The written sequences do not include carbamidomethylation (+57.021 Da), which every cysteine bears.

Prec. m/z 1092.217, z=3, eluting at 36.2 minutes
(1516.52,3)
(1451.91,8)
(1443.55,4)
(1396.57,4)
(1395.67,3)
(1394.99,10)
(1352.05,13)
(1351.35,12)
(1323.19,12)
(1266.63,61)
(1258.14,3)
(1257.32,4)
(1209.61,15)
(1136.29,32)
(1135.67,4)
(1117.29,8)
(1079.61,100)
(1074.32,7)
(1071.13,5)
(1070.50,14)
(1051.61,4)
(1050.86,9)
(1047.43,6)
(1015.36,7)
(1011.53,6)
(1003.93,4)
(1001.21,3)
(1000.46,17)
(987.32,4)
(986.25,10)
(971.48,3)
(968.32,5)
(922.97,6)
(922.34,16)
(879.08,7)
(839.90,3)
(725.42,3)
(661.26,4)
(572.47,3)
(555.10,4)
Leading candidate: ELENSGINFIGTGVSGGEEGALKGPSIM[+15.9949]PGGQR [99%]
PTMs: oxidation on M28
Calculated monoisotopic mass: 3273.5936 Da
Precursor neutral mass: 3273.629 Da
Order taken from the database: E1-N4, G13-V14, G16-L22, G24-I27, M28-R33
Peak assignments: 572.47 y11²⁺, 661.26 y6, 725.42 b7-H2O, 879.08 y18²⁺, 922.34 y19²⁺, 1000.46 y21²⁺, 1015.36 y10, 1050.86 y22²⁺, 1070.50 y23-H2O²⁺, 1079.61 y23²⁺, 1136.29 y24²⁺, 1209.61 y25²⁺, 1266.63 y26²⁺, 1323.19 y27²⁺, 1352.05 y28²⁺, 1394.99 y29²⁺

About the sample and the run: This sample is of Trichococcus patagoniensis origin. Digestion of the proteins employed trypsin. Fragmentation by CID; spectra measured on LTQ Orbitrap. MS2 resolution: low (0.5 m/z tolerance).